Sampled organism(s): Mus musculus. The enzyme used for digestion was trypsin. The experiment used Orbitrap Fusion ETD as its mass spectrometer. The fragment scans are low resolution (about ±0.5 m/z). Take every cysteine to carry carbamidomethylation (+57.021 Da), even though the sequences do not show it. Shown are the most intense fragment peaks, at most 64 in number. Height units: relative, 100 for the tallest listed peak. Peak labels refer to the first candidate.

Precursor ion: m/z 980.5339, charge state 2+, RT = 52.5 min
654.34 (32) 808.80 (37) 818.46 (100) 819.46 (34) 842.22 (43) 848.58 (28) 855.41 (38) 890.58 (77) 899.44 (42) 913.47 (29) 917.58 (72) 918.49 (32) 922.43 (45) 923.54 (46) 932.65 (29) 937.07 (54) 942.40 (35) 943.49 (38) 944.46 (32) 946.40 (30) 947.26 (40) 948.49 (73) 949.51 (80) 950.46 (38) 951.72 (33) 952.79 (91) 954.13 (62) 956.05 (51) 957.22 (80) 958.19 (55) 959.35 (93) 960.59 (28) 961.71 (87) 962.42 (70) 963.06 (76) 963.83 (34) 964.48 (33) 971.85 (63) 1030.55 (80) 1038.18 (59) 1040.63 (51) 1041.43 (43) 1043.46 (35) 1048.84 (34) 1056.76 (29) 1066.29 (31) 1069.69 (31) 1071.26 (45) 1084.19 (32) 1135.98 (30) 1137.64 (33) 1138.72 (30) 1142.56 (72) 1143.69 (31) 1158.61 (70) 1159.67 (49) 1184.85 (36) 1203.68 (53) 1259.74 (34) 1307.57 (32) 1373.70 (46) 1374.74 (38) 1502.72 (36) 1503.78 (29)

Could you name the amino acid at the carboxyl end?
Lysine (K).

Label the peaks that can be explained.
818.46 y7; 819.46 y7 13C; 913.47 b8-NH3; 917.58 y8; 918.49 y8 13C; 923.54 y16++; 971.85 prec-H2O++; 1030.55 y9; 1043.46 b9; 1142.56 b10; 1143.69 b10 13C; 1158.61 y10; 1159.67 y10 13C; 1259.74 y11; 1373.70 y12; 1374.74 y12 13C; 1502.72 y13; 1503.78 y13 13C

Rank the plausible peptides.
NTEIENTKLVSEIQTLK
Confidence: very high

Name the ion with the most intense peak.
m/z 818.46 is due to y7, that is, the last 7 residues (SEIQTLK), charge 1+.

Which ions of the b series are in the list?
b9 and b10.